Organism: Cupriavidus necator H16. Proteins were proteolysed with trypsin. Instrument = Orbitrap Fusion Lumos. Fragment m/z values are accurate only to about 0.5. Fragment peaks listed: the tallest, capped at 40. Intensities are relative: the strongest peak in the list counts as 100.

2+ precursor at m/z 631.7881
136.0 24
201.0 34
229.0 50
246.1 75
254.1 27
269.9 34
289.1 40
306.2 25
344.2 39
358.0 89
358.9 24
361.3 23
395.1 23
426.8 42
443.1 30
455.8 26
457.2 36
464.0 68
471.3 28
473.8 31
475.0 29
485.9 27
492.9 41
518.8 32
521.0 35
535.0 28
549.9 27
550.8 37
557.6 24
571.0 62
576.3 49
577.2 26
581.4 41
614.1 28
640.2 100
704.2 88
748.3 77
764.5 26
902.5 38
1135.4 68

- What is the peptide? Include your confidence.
  #1 LDESNPM[+15.9949]VDAR (0.99)

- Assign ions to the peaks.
  358.0 b3 | 704.2 y6 | 246.1 y2 | 229.0 b2 | 201.0 a2 | 443.1 y4-17 | 358.9 b3 13C | 361.3 y3